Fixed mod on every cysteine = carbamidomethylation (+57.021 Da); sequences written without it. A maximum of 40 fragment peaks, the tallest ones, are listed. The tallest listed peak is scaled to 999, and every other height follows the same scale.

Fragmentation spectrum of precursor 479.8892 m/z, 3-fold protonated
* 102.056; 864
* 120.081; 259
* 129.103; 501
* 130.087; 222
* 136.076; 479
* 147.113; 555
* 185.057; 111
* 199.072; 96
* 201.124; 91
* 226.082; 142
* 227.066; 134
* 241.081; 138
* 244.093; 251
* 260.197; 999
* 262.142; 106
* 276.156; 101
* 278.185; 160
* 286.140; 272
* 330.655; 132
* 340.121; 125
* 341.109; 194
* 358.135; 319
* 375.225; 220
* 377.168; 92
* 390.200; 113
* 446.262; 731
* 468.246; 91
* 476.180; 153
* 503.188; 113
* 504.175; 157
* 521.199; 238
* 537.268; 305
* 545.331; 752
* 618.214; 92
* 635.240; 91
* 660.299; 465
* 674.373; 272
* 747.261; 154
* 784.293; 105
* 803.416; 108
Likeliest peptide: QDNYNEEVADLK [0.99]
Calculated mass: 1436.6420 Da
Precursor mass error: +2.7 ppm
Bond coverage: 10 of 11
From protein: Activating signal cointegrator 1 complex subunit 3 (ASCC3, Q8N3C0)
Position in protein: 19-30
Protein's organism: Homo sapiens
Order not shown by the fragments: Q1-D2
Ion assignments: y2 = 260.197 | Imm-E = 102.056 | y5 = 545.331 | y4 = 446.262 | y1 = 147.113 | y1-H2O = 129.103 | Imm-Y = 136.076 | b3 = 358.135 | internal-VAD = 286.140 | y6 = 674.373 | b2 = 244.093 | b4 = 521.199 | y1-NH3 = 130.087 | y3 = 375.225 | b3-NH3 = 341.109 | b4-NH3 = 504.175 | b6-NH3 = 747.261 | b2-H2O = 226.082 | b2-NH3 = 227.066 | b4-H2O = 503.188 | y7 = 803.416 | b5-NH3 = 618.214 | b5 = 635.240

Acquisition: Biological source: Homo sapiens. Recorded for this sample: material: colorectal tissue, microdissected cells (FFPE); clinical group: adenoma. The digest was prepared with trypsin. Acquired with HCD fragmentation.